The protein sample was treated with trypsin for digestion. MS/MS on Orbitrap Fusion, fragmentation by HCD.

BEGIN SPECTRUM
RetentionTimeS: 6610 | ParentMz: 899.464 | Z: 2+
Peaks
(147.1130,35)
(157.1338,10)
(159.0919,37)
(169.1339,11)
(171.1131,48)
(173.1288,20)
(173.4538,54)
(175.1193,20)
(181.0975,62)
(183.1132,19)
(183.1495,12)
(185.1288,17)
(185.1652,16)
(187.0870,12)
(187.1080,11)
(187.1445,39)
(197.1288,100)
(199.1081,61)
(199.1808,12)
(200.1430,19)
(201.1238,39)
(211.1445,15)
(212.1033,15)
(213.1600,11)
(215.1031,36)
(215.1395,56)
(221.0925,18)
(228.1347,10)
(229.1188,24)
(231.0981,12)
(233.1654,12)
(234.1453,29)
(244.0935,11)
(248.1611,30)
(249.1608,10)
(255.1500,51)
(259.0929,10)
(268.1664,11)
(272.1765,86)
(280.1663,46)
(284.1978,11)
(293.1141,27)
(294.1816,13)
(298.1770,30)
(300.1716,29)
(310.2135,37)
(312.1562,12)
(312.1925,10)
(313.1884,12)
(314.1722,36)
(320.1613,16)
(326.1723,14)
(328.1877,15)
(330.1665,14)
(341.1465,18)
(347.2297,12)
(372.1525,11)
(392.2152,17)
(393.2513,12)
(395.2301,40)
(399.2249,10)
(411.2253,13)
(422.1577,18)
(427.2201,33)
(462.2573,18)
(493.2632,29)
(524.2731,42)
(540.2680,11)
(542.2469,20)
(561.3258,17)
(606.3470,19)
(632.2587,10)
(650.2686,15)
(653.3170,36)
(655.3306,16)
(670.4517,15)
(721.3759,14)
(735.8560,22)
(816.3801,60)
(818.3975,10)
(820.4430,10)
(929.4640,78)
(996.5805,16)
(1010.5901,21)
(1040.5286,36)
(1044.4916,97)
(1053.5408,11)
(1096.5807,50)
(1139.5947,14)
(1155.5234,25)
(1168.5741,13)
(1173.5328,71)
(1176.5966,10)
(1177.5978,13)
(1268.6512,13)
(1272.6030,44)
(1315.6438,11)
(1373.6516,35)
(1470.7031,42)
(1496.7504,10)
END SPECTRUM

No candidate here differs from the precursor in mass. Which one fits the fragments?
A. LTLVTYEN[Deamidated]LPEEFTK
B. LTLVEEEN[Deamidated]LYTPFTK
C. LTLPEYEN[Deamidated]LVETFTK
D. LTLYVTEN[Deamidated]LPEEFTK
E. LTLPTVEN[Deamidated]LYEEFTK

LTLPTVEN[Deamidated]LYEEFTK, option E.

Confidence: very strong
Fragment matches: 147.1130 (y(1)), 187.1445 (a(2)), 197.1288 (b(2)-H2O), 215.1395 (b(2)), 248.1611 (y(2)), 280.1663 (int PTV-H2O), 294.1816 (int TLP-H2O), 298.1770 (int PTV), 310.2135 (b(3)-H2O), 312.1562 (int TVE-H2O), 312.1925 (int TLP), 330.1665 (int TVE), 395.2301 (y(3)), 422.1577 (int YEE), 427.2201 (int PTVE), 524.2731 (y(4)), 542.2469 (int PTVEN[Deamidated]), 653.3170 (y(5)), 655.3306 (int PTVEN[Deamidated]L), 735.8560 (y(12)++), 816.3801 (y(6)), 929.4640 (y(7)), 1044.4916 (y(8)), 1155.5234 (y(9)-H2O), 1173.5328 (y(9)), 1272.6030 (y(10)), 1373.6516 (y(11)), 1470.7031 (y(12))